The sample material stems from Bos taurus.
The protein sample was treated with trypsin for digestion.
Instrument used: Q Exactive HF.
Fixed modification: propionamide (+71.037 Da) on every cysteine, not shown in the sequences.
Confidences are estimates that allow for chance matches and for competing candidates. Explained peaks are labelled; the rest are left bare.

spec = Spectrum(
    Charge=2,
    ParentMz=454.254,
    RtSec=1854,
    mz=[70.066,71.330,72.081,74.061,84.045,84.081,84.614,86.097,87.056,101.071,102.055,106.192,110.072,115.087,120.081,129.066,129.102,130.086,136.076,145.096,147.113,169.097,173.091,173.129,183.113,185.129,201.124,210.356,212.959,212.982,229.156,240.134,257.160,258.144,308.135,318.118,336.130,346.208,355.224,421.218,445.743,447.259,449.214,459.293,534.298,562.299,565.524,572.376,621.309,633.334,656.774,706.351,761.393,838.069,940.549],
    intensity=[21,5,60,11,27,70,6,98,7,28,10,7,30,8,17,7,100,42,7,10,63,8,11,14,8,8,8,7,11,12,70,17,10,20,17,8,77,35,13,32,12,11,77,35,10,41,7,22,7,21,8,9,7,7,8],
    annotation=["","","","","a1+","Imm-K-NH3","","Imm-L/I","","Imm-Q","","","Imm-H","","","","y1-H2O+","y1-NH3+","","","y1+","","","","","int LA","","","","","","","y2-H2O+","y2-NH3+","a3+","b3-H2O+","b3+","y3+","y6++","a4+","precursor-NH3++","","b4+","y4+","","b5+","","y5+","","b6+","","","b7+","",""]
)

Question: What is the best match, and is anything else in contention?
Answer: [Gln->pyro-Glu]-QSHLLAQK
Estimated confidence: 99%

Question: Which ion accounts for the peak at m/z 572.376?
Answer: You are looking at y5+ at m/z 572.376, which corresponds to the last 5 residues (LLAQK), charge 1+.

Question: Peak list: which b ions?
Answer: b3, b4, b5, b6 and b7.